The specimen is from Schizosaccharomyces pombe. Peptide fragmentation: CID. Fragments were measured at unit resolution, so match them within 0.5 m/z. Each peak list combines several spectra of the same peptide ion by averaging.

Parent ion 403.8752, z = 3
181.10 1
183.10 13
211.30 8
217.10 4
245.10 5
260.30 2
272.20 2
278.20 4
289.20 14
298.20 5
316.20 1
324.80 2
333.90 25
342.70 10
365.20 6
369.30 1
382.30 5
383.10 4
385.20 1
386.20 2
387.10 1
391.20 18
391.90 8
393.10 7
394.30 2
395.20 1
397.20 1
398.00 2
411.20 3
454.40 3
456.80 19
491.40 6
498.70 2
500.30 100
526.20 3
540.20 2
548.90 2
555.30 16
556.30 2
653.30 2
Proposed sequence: E[Glu->pyro-Glu]VSLDETGHIK (0.99)
Mods: cyclisation to pyroglutamate on E1
Molecular formula: C52H84N14O19
Calculated monoisotopic mass: 1208.6037 Da
Share of listed intensity explained: 73%
Source protein: Small ribosomal subunit protein uS7B (rps502, Q9P3T6)
Residues: 9-19
Fragment matches: 454.40: y4 | 555.30: y5 +T | 278.20: y5++ | 342.70: y6++ +E | 456.80: y8++ +LD | 500.30: y9++ +S | 211.30: b2 +E[Glu->pyro-Glu]V | 298.20: b3 +S | 411.20: b4 +L | 526.20: b5 +D | 391.20: y7-H2O++ | 183.10: a2 | 333.90: y6-H2O++ or y9+++ | 556.30: y5 iso1